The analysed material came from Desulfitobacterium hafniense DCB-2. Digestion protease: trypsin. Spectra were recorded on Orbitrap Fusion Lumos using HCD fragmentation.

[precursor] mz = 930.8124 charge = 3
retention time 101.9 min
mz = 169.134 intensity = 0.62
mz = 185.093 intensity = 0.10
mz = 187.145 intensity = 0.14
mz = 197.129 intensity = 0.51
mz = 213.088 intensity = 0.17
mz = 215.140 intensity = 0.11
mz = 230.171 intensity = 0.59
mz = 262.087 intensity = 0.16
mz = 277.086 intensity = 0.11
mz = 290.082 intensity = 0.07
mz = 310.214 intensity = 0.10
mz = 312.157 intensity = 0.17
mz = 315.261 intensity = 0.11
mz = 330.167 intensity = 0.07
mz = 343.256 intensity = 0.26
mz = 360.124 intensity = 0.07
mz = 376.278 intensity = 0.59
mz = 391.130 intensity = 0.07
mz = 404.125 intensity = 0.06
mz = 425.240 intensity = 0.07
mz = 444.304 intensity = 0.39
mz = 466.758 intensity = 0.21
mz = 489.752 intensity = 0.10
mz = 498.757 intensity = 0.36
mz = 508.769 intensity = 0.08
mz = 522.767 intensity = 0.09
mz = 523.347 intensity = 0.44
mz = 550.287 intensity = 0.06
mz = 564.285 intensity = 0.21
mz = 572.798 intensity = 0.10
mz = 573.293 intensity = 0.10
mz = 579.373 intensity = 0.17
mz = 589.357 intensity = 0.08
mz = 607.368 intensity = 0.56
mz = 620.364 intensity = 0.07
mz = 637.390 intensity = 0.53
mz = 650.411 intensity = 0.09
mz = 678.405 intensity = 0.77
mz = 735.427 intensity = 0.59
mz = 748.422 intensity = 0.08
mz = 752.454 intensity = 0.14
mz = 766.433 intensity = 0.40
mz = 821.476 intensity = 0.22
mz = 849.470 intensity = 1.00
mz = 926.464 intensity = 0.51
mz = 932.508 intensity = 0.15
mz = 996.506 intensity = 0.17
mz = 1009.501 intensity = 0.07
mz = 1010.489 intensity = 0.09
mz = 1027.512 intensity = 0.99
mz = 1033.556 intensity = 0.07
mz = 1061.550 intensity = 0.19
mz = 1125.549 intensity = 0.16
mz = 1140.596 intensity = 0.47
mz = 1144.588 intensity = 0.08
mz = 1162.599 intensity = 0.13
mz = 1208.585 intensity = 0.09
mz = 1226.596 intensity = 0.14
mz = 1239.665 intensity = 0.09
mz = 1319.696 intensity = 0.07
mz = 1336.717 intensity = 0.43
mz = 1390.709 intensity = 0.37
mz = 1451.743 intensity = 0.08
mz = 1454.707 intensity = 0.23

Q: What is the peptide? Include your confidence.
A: {"(tmt)-LTYAGNM(ox)ETLDPVITC(cam)ENFK(tmt)": "99%"}

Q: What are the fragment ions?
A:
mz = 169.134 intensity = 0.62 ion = int. PV-CO
mz = 185.093 intensity = 0.10 ion = int. DP-CO
mz = 187.145 intensity = 0.14 ion = int. TL-CO
mz = 197.129 intensity = 0.51 ion = int. PV
mz = 213.088 intensity = 0.17 ion = int. DP
mz = 215.140 intensity = 0.11 ion = int. TL
mz = 230.171 intensity = 0.59 ion = whole tag
mz = 262.087 intensity = 0.16 ion = int. NM(ox)
mz = 277.086 intensity = 0.11 ion = int. M(ox)E
mz = 290.082 intensity = 0.07 ion = int. C(cam)E
mz = 310.214 intensity = 0.10 ion = int. PVI
mz = 312.157 intensity = 0.17 ion = int. DPV
mz = 315.261 intensity = 0.11 ion = a1
mz = 330.167 intensity = 0.07 ion = int. TLD
mz = 343.256 intensity = 0.26 ion = b1
mz = 360.124 intensity = 0.07 ion = none
mz = 376.278 intensity = 0.59 ion = y1
mz = 391.130 intensity = 0.07 ion = int. NM(ox)E
mz = 404.125 intensity = 0.06 ion = int. C(cam)EN
mz = 425.240 intensity = 0.07 ion = int. LDPV
mz = 444.304 intensity = 0.39 ion = b2
mz = 466.758 intensity = 0.21 ion = none
mz = 489.752 intensity = 0.10 ion = none
mz = 498.757 intensity = 0.36 ion = none
mz = 508.769 intensity = 0.08 ion = none
mz = 522.767 intensity = 0.09 ion = none
mz = 523.347 intensity = 0.44 ion = y2
mz = 550.287 intensity = 0.06 ion = none
mz = 564.285 intensity = 0.21 ion = none
mz = 572.798 intensity = 0.10 ion = none
mz = 573.293 intensity = 0.10 ion = none
mz = 579.373 intensity = 0.17 ion = a3
mz = 589.357 intensity = 0.08 ion = b3-H2O
mz = 607.368 intensity = 0.56 ion = b3
mz = 620.364 intensity = 0.07 ion = y3-NH3
mz = 637.390 intensity = 0.53 ion = y3
mz = 650.411 intensity = 0.09 ion = a4
mz = 678.405 intensity = 0.77 ion = b4
mz = 735.427 intensity = 0.59 ion = b5
mz = 748.422 intensity = 0.08 ion = y4-H2O
mz = 752.454 intensity = 0.14 ion = none
mz = 766.433 intensity = 0.40 ion = y4
mz = 821.476 intensity = 0.22 ion = a6
mz = 849.470 intensity = 1.00 ion = b6
mz = 926.464 intensity = 0.51 ion = y5
mz = 932.508 intensity = 0.15 ion = b7-CH4SO
mz = 996.506 intensity = 0.17 ion = b7
mz = 1009.501 intensity = 0.07 ion = y6-H2O
mz = 1010.489 intensity = 0.09 ion = y6-NH3
mz = 1027.512 intensity = 0.99 ion = y6
mz = 1033.556 intensity = 0.07 ion = none
mz = 1061.550 intensity = 0.19 ion = b8-CH4SO
mz = 1125.549 intensity = 0.16 ion = b8
mz = 1140.596 intensity = 0.47 ion = y7
mz = 1144.588 intensity = 0.08 ion = none
mz = 1162.599 intensity = 0.13 ion = b9-CH4SO
mz = 1208.585 intensity = 0.09 ion = b9-H2O
mz = 1226.596 intensity = 0.14 ion = b9
mz = 1239.665 intensity = 0.09 ion = y8
mz = 1319.696 intensity = 0.07 ion = y9-NH3
mz = 1336.717 intensity = 0.43 ion = y9
mz = 1390.709 intensity = 0.37 ion = b11-CH4SO
mz = 1451.743 intensity = 0.08 ion = y10
mz = 1454.707 intensity = 0.23 ion = b11

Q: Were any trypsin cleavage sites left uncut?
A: Missed sites: 0.

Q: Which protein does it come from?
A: dTDP-glucose 4,6-dehydratase (Dhaf_4468, B8FVR9), residues 35 to 54.

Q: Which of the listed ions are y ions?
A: y1, y2, y3, y4, y5, y6, y7, y8, y9 and y10.